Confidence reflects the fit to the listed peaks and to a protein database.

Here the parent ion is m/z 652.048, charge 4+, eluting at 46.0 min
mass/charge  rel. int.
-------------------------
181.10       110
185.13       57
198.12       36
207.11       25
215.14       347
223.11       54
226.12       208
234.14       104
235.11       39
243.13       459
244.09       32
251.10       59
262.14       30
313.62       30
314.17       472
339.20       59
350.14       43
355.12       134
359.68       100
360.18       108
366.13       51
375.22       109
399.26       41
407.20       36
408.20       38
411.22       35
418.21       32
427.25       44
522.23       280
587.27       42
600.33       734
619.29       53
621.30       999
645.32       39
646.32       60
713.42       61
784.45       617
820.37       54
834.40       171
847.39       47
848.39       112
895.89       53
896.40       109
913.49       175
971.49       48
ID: RSYDVPPPPM[Oxidation]EPDHP[Oxidation]FYSNISK (prob. 20%); or RSYDVPPPPM[Oxidation]EPDH[Oxidation]PFYSNISK (prob. 5%); or something unlisted (prob. 75%)
The site of the modification is ambiguous.
Neutral mass: 2604.163 Da
Peaks accounted for, taking the likeliest candidate: {"y2": 234.14, "b6^2": 359.68, "internal SYD": 366.13, "b3": 407.20, "b7^2": 408.20, "b4": 522.23, "b5": 621.30, "b21^3": 820.37, "y14^2": 847.39, "y15^2": 895.89, "y15^2 isotope": 896.40, "y8": 971.49}

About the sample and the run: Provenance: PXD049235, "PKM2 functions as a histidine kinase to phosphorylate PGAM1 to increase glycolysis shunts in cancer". The analysed material came from Homo sapiens. Sample conditions: strain: A549; material: cells; extract: PGAM1 immunoprecipitate, in-gel digest. Digestion: trypsin. Instrument: Q Exactive HF, HCD.